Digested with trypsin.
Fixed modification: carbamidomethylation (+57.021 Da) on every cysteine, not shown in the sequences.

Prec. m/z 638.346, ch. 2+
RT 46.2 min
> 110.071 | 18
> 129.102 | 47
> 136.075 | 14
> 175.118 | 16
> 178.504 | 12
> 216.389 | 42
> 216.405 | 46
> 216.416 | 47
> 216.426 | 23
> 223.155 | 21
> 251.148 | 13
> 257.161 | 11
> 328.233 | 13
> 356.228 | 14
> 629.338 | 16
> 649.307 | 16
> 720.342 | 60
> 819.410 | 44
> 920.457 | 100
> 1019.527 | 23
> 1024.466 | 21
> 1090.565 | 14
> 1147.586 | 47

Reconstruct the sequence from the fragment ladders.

In neutral form, the 2+ precursor at m/z 638.346 has a mass of 1274.677 Da.

y ions: C-terminus first, starting mass water plus a proton (19.018):
y1 175.118: +156.100 = R
y? 649.307: +474.189 = residues left unassigned
y? 720.342: +71.035 = A
y? 819.410: +99.068 = V
y? 920.457: +101.047 = T
y? 1019.527: +99.070 = V
y? 1090.565: +71.038 = A
y? 1147.586: +57.021 = G
What remains between the final y ion and the whole peptide (MH+)? 128.10 = K

b ladder from the N-terminus, baseline proton = 1.007:
b? 257.161: +256.154 = maybe K + Q; order not shown
b? 356.228: +99.067 = V

Partial sequence: KGAVTVA<gap 474.189>R.

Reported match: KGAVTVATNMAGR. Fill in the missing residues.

TNMAG weighs 474.190, for the gap of 474.189.
Calculated mass 1274.677 Da; observed 1274.677 Da.

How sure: 0.99
Matched peaks: 175.118 is y1; 257.161 is b3; 328.233 is a4; 356.228 is b4; 629.338 is precursor-H2O(2+); 649.307 is y6; 720.342 is y7; 819.410 is y8; 920.457 is y9; 1019.527 is y10; 1090.565 is y11; 1147.586 is y12